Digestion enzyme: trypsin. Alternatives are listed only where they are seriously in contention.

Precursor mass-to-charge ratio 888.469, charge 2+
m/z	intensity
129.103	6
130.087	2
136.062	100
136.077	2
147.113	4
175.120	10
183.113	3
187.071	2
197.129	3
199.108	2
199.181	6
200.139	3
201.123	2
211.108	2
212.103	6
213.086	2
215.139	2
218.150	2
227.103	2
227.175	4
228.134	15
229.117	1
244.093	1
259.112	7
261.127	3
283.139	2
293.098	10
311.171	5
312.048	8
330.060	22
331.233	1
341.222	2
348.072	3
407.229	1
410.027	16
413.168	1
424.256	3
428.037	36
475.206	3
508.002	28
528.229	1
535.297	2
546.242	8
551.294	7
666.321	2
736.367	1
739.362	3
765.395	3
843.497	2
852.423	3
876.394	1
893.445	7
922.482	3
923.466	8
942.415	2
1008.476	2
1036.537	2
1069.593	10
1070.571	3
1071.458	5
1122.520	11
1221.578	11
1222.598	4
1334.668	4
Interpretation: LNLTIVNDQVDQTFR [leaning]; alternatively LNLTLVNDQVDQTFR [doubtful]
Mass alone cannot separate the I and L versions.
Observed mass: 1774.923 Da
Marked peaks, assuming the first:
175.120,y1
200.139,a2
211.108,b2-NH3
228.134,b2
341.222,b3
424.256,b4-H2O
551.294,y4
666.321,y5
765.395,y6
893.445,y7
1008.476,y8
1122.520,y9
1221.578,y10
1334.668,y11